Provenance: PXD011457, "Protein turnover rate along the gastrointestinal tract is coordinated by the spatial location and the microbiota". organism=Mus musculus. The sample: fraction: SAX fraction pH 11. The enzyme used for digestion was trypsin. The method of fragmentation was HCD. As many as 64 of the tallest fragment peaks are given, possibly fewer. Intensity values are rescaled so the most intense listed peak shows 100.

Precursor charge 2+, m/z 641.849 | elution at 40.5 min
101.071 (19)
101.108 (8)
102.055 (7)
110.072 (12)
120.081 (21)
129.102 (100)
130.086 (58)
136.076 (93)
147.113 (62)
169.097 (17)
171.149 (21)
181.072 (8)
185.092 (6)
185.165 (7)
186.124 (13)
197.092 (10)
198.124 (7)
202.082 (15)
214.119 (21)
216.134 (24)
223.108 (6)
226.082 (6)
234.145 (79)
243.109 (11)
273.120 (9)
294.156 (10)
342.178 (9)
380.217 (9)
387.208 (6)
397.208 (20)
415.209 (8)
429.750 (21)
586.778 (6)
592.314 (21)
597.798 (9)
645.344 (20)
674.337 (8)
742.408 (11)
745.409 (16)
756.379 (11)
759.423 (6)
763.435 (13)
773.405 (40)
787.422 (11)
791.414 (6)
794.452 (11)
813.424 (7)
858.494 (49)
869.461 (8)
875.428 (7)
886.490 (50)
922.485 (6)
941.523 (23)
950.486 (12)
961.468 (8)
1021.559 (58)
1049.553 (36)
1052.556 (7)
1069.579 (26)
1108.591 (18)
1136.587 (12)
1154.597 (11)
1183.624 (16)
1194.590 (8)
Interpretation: VNQFRQLYSK [0.99]
Molecular formula: C58H91N17O16; Calculated mass: 1281.6830 Da; Explained intensity: 77%; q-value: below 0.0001; Source protein: 26S proteasome non-ATPase regulatory subunit 1 (Psmd1, Q3TXS7)
Peak annotations: imm. Q 101.071, imm. K 101.108, imm. F 120.081, y1-H2O+ 129.102, y1-NH3+ 130.086, imm. Y 136.076, y1+ 147.113, a2+ 186.124, b2-NH3+ 197.092, b2+ 214.119, y2-H2O+ 216.134, y2+ 234.145, NQ internal 243.109, b3+ 342.178, b6++ 387.208, y3+ 397.208, y9++ 592.314, b5+ 645.344, a6+ 745.409, b6-NH3+ 756.379, b6+ 773.405, y6+ 794.452, a7+ 858.494, b7-NH3+ 869.461, b7+ 886.490, y7+ 941.523, a8+ 1021.559, b8+ 1049.553, y8-NH3+ 1052.556, y8+ 1069.579, a9+ 1108.591, b9+ 1136.587, y9+ 1183.624